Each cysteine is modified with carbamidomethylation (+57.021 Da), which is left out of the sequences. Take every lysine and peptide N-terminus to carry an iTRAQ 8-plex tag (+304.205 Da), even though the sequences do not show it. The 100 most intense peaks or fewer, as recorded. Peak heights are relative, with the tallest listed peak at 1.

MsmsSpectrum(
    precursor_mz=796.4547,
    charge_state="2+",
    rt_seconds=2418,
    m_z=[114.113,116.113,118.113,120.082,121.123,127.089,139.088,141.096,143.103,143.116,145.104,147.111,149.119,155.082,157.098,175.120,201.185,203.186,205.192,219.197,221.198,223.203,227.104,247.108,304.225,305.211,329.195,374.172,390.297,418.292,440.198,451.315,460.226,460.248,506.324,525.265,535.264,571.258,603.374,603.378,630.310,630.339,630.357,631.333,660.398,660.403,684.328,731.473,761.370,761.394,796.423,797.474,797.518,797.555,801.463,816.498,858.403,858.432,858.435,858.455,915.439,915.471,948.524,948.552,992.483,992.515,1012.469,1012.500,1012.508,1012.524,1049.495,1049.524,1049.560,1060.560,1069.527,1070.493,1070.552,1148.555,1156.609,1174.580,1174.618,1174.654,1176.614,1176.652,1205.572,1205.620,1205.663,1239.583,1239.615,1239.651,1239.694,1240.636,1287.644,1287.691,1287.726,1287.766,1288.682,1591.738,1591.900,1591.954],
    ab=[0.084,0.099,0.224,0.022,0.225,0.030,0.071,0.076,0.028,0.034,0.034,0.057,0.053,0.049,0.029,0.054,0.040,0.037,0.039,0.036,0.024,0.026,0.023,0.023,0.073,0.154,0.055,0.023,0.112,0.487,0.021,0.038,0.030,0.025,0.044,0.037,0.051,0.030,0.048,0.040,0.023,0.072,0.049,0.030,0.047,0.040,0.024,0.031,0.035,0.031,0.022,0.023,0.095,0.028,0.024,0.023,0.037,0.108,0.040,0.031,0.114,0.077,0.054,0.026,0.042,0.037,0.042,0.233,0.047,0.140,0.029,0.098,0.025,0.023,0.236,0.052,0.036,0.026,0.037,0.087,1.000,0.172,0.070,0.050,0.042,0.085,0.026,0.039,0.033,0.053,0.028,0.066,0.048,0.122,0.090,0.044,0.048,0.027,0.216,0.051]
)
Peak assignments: {"175.12": "y1", "801.46": "y7", "948.52": "y8", "1174.62": "y10", "418.29": "b1", "1060.56": "y9-NH3", "1156.61": "y10-H2O", "390.30": "a1", "1591.90": "precursor", "374.17": "int. PEF", "305.21": "tag ion", "114.11": "reporter", "116.11": "reporter", "118.11": "reporter", "121.12": "reporter"}
Potential peptides: {"IPEFNTIIGQR": 0.90}
Elemental formula: C65[13C]7H118N19[15N]O20
Calculated monoisotopic mass: 1590.9036 Da
Intensity explained: 39%
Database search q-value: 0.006
From protein: Meprin A subunit (MEP1A, A0ABI7Z3R8)
Residues: 232-242
Organism: Felis catus
Precursor neutral mass: 1590.895 Da
Order taken from the database: P2-E3, N5-Q10

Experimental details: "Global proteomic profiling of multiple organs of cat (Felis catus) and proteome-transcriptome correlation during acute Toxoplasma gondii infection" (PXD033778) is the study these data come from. Sample organism: Felis catus. The sample: time: 7 days post-infection. Enzyme: trypsin. Tandem mass spectra were obtained on TripleTOF 5600.